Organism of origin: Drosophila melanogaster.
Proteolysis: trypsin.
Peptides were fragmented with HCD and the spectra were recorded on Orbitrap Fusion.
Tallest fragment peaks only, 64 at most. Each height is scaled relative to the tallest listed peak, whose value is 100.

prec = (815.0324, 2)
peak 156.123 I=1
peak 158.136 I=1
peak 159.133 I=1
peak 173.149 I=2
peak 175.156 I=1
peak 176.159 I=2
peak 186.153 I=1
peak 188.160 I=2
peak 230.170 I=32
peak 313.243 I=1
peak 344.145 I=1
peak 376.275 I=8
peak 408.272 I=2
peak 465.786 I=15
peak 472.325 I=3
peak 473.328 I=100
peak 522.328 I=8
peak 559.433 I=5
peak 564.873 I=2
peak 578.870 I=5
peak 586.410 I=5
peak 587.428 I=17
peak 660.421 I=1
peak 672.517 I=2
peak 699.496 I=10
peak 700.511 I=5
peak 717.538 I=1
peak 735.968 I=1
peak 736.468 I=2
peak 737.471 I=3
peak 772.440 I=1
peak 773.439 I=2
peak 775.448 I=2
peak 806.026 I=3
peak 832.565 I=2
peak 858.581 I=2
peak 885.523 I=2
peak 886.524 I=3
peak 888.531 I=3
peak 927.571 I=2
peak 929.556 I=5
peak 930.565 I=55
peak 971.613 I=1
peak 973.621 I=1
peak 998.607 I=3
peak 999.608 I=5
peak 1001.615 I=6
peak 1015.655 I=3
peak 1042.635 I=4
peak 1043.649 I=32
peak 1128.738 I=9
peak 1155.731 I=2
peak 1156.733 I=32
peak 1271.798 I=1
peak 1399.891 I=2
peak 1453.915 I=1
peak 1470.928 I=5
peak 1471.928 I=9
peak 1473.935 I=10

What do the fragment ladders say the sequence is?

The precursor sits at m/z 815.0324 with charge 2+, so the neutral mass is 1628.050 Da.

y series, read from the C-terminus, starting from water plus a proton (19.018):
y1 376.275: +357.257 = K(+229.16)
y2 473.328: +97.053 = P
y3 586.410: +113.082 = L/I
y4 699.496: +113.086 = L/I
y6 929.556: +230.060 = tentatively D + D
y7 1042.635: +113.079 = L/I
From the final y ion to the whole peptide (MH+): 586.42 = K(+229.16) with the terminal +229.16

b-ion ladder, read starting at the N-terminus, from a single proton (1.007):
b1 587.428: +586.421 = K(+229.16) with the terminal +229.16
b2 700.511: +113.083 = L/I
b4 930.565: +230.054 = tentatively D + D
b5 1043.649: +113.084 = L/I
b6 1156.733: +113.084 = L/I
From the end of the b ladder to the whole peptide (MH+, less water): 454.31 = possibly K(+229.16) + P (order not shown)

That gives [TMT6plex]-K[TMT6plex]L[gap 230.054]LLPK[TMT6plex]; these steps do not settle the rest. Any L could be I.

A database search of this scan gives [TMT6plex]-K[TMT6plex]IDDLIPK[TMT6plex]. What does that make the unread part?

230.054 Da is DD, whose residues add up to 230.054.
The peptide's calculated mass is 1628.048 Da.

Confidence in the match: 0.99
Identified fragments:
  230.17 whole tag
  344.15 internal-IDD
  376.28 y1
  465.79 b4^2
  473.33 y2
  522.33 b5^2
  559.43 a1
  578.87 b6^2
  586.41 y3
  587.43 b1
  672.52 a2
  699.50 y4
  700.51 b2
  806.03 parent-H2O^2
  929.56 y6
  930.57 b4
  1015.66 a5
  1042.64 y7
  1043.65 b5
  1128.74 a6
  1156.73 b6